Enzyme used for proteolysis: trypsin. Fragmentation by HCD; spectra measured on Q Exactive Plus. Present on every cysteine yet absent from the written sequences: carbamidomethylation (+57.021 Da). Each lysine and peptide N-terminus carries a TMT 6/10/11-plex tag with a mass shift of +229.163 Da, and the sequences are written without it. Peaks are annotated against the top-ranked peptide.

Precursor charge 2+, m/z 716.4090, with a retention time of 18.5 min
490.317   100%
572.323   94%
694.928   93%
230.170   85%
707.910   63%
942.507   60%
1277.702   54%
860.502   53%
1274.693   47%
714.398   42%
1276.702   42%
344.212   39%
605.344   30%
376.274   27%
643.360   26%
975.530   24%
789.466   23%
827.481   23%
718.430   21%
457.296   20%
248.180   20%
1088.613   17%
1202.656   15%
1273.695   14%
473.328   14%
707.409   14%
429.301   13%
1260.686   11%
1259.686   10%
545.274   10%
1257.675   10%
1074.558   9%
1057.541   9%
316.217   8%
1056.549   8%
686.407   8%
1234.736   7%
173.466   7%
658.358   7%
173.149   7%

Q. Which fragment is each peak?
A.
| m/z | ion |
|---|---|
| 376.274 | y1 +K |
| 490.317 | y2 +N |
| 605.344 | y3 +D |
| 718.430 | y4 +I |
| 789.466 | y5 +A |
| 860.502 | y6 +A |
| 975.530 | y7 +D |
| 1088.613 | y8 +L |
| 344.212 | b1 +N |
| 457.296 | b2 +L |
| 572.323 | b3 +D |
| 643.360 | b4 +A |
| 714.398 | b5 +A |
| 827.481 | b6 +I |
| 942.507 | b7 +D |
| 1056.549 | b8 +N |
| 316.217 | a1 |
| 429.301 | a2 |
| 686.407 | a5 |
| 707.409 | prec-H2O²⁺ |
| 230.170 | intact tag |

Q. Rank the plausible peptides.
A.
- NLDAAIDNK (99%)

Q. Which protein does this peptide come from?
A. Polyadenylate-binding protein (CTHT_0042990, G0SAP2, Chaetomium thermophilum), residues 162 to 170.

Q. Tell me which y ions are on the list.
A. y1, y2, y3, y4, y5, y6, y7 and y8.

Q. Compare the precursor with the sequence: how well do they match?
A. Calc. m/z 716.4140, error -7.0 ppm.

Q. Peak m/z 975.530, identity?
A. Peak m/z 975.530 -> y7: the last 7 residues (DAAIDNK), charge 1+.